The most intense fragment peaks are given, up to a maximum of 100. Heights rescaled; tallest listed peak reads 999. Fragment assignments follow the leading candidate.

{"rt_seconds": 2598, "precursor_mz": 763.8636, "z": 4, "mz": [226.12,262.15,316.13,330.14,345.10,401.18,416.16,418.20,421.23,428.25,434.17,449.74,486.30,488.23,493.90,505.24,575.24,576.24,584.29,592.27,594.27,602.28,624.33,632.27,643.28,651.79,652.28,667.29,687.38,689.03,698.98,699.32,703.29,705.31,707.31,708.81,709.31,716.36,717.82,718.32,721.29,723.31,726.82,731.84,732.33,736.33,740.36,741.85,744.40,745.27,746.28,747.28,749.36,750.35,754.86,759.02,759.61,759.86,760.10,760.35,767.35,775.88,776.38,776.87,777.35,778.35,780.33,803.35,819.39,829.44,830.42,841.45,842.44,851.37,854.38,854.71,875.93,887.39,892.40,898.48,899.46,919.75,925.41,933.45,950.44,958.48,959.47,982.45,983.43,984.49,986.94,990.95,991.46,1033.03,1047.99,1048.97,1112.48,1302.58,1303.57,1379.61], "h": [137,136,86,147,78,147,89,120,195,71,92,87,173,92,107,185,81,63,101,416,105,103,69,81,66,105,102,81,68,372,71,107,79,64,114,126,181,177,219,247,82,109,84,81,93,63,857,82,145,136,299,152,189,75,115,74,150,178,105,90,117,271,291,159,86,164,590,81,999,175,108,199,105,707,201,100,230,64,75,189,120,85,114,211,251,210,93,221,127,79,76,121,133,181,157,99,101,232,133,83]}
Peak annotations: {"262.15": "y2", "602.28": "y5", "749.36": "y6", "740.36": "y13++", "493.90": "y13+++", "775.88": "y14++", "819.39": "y15++", "875.93": "y16++", "584.29": "y16+++", "933.45": "y17++", "990.95": "y18++", "1047.99": "y19++", "698.98": "y19+++", "1112.48": "y20++", "428.25": "b4", "716.36": "b7", "829.44": "b8", "958.48": "b9", "594.27": "b11++", "1302.58": "b12", "651.79": "b12++", "732.33": "y6-NH3", "925.41": "y8-H2O", "731.84": "y13-NH3++", "982.45": "y18-NH3++", "699.32": "b7-NH3", "643.28": "b12-NH3++", "759.61": "prec-NH3++++", "226.12": "internal APG", "345.10": "internal NDD", "759.86": "prec-NH3++++ iso1", "776.38": "y14++ iso1"}
Top candidate: KALDSNSLENDDLSAPGREPGHFNPESR
Est. probability: 0.90
Could also be: none
PTMs: none | Formula: C127H198N40O48 | Mass error: -1.0 ppm | Matched intensity: 39% | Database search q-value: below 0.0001 | From protein: Leucine-rich repeat flightless-interacting protein 1 (LRRFIP1, Q32MZ4) | Protein positions: 762-789 | Measured neutral mass: 3051.425 Da | Order not fixed by the main ion series: K1-D4, S5-S7, P16-H22, N24-E26, S27-R28

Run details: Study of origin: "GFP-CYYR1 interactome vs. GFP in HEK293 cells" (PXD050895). Sample: Homo sapiens. Conditions of this sample: strain: HEK293; material: cell lysate; extract: GFP-Trap affinity pull-down. Digest: trypsin. Fragment spectra were generated by HCD and measured on Q Exactive HF-X.